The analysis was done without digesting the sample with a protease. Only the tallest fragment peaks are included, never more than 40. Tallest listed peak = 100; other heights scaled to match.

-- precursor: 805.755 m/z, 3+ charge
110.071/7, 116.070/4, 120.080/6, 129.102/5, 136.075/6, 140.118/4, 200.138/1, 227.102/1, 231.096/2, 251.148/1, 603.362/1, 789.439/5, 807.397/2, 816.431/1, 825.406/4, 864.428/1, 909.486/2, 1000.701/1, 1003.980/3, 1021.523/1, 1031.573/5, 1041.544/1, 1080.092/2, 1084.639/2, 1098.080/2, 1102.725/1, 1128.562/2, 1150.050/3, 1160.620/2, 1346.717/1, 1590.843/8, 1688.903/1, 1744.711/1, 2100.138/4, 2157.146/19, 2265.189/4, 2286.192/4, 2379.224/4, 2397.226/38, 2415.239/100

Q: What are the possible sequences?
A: EEGPGKNIPFSVENKWRLLAM (near certain, 99%)

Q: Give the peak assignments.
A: 120.080 (imm(F)), 231.096 (a2), 603.362 (y5), 789.439 (y6), 807.397 (b8-H2O), 825.406 (b8), 909.486 (y15^2+), 1031.573 (y8), 1041.544 (b18^2+), 1098.080 (b19^2+), 1160.620 (y9), 1346.717 (y11), 1590.843 (y13), 2100.138 (y18), 2157.146 (y19), 2286.192 (y20), 2415.239 (parent)

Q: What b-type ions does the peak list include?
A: b8, b18 and b19.

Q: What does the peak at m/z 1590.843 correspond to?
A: The ion observed at m/z 1590.843 is y13. It represents the last 13 residues (PFSVENKWRLLAM), charge 1+.